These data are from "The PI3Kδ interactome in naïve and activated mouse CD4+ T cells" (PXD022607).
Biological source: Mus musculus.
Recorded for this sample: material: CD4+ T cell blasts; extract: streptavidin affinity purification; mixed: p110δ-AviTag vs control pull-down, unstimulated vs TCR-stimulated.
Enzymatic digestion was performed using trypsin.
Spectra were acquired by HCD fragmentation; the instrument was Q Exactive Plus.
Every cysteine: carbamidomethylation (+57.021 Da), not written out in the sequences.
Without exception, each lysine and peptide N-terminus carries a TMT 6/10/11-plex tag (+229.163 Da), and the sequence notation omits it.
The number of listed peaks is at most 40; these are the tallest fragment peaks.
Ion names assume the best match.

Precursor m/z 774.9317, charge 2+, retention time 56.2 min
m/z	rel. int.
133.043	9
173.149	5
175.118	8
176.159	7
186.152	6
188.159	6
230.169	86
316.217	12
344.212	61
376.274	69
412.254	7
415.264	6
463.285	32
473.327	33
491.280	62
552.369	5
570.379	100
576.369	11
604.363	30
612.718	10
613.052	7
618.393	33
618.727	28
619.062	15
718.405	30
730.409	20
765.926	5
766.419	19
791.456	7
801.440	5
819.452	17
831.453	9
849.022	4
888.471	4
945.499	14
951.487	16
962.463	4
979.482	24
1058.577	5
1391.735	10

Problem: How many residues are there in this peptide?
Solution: Number of residues: 9.

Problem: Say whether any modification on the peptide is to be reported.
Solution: Negative.

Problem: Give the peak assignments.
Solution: 376.27 (y1 +K), 473.33 (y2 +P), 570.38 (y3 +P), 730.41 (y4 +C), 831.45 (y5 +T), 945.50 (y6 +N), 1058.58 (y7 +I), 344.21 (b1 +N), 491.28 (b2 +F), 604.36 (b3 +I), 718.41 (b4 +N), 819.45 (b5 +T), 979.48 (b6 +C), 552.37 (y3-H2O), 801.44 (b5-H2O), 962.46 (b6-NH3), 316.22 (a1), 463.29 (a2), 576.37 (a3), 791.46 (a5), 951.49 (a6), 765.93 (precursor-H2O^2), 766.42 (precursor-NH3^2), 133.04 (immonium C(cam)), 230.17 (intact tag)

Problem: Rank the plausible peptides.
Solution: NFINTCPPK
Estimated probability: 0.99

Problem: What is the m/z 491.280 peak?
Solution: That peak, m/z 491.280, is b2: the first 2 residues (NF), charge 1+.

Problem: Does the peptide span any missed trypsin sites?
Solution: No missed sites.

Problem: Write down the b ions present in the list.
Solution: b1, b2, b3, b4, b5 and b6.

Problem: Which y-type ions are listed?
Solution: y1, y2, y3, y4, y5, y6 and y7.